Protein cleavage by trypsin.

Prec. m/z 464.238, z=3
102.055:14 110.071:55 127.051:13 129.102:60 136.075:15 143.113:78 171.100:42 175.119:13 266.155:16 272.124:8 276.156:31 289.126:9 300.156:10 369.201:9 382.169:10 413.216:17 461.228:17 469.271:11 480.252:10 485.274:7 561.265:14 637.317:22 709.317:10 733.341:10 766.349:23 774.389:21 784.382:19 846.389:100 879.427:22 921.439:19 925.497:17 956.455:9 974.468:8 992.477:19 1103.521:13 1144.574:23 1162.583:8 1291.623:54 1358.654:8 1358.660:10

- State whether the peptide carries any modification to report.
  No modifications to list.

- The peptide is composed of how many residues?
  Residue count: 12.

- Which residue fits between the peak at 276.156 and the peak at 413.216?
  The step is 137.060; histidine (H) has residue mass 137.059 and matches it.

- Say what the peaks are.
  102.055 → immonium E
110.071 → immonium H
129.102 → a2
276.156 → y2
300.156 → internal GLE
413.216 → y3
461.228 → y7²⁺
561.265 → y9²⁺
637.317 → y11-H2O²⁺
784.382 → y6
921.439 → y7
974.468 → y8-H2O
992.477 → y8
1103.521 → y9-H2O
1291.623 → y11

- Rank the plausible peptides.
  VGLEAHEEIHKE [0.99]